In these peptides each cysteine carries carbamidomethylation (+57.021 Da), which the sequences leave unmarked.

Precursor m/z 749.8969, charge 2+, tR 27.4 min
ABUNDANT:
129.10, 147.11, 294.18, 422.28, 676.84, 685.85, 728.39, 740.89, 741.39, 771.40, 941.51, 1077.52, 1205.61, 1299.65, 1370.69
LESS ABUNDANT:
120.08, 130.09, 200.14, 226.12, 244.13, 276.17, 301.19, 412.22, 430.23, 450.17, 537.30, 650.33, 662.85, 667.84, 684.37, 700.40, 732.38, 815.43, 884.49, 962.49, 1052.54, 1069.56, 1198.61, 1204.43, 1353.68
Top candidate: KATEQGISFDKFK
P(correct): 99%
Competing matches: nothing close
Mods: none | Chemical formula: C68H107N17O21 | Monoisotopic mass: 1497.7827 Da | Bonds covered: 12 of 12 | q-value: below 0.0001 | Precursor neutral mass: 1497.779 Da
Peaks accounted for:
- 147.11: y1
- 294.18: y2
- 422.28: y3
- 537.30: y4
- 684.37: y5
- 771.40: y6
- 884.49: y7
- 941.51: y8
- 1069.56: y9
- 1198.61: y10
- 1299.65: y11
- 650.33: y11++
- 1370.69: y12
- 685.85: y12++
- 200.14: b2
- 301.19: b3
- 430.23: b4
- 728.39: b7
- 815.43: b8
- 962.49: b9
- 1077.52: b10
- 1205.61: b11
- 676.84: b12++
- 129.10: y1-H2O
- 130.09: y1-NH3
- 276.17: y2-H2O
- 1052.54: y9-NH3
- 412.22: b4-H2O
- 667.84: b12-H2O++
- 700.40: a7
- 740.89: p-H2O++
- 741.39: p-NH3++
- 244.13: int DK
- 120.08: imm(F)

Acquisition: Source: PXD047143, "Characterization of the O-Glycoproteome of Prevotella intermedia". The sample was prepared from Prevotella intermedia ATCC 25611 = DSM 20706. Sample conditions: strain: ATCC 25611. Proteins were proteolysed with trypsin. Which instrument? Orbitrap Fusion Lumos.